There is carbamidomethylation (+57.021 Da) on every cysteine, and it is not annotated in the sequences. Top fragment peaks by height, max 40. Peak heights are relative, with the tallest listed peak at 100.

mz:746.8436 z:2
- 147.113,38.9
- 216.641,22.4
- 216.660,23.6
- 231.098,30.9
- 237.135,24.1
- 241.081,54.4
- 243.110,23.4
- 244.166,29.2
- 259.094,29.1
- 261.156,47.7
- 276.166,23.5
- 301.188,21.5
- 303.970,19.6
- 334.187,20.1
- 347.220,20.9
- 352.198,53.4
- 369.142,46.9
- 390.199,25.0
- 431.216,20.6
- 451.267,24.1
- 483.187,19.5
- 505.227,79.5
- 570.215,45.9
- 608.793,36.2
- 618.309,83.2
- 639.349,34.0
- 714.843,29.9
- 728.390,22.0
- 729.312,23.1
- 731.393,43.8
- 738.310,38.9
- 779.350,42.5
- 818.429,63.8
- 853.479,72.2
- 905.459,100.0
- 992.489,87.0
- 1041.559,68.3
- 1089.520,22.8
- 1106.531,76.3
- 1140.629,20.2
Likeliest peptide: EEQNSSSLLDENK (firm, 99%)
PTMs: none | Molecular formula: C59H97N17O28 | Theoretical neutral mass: 1491.6689 Da | Share of listed intensity explained: 58% | From protein: AT-rich interactive domain-containing protein 4B (ARID4B, A0A3Q1MC43) | Location: 750-762 | Taxon: Bos taurus | Measured neutral mass: 1491.673 Da
Annotation: y(1) (147.113) | y(2) (261.156) | y(3) (390.199) | y(4) (505.227) | y(5) (618.309) | y(6) (731.393) | y(7) (818.429) | y(8) (905.459) | y(9) (992.489) | y(10) (1106.531) | b(2) (259.094) | y(11)-H2O²⁺ (608.793) | b(2)-H2O (241.081) | b(3)-H2O (369.142) | b(4)-H2O (483.187) | b(5)-H2O (570.215) | a(2) (231.098) | internal-QN (243.110)

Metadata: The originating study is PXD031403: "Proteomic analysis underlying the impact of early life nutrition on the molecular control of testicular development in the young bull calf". Sampled organism(s): Bos taurus. Conditions of this sample: material: testes parenchyma. The digest was prepared with trypsin. Tandem mass spectra were obtained on Q Exactive by means of HCD fragmentation.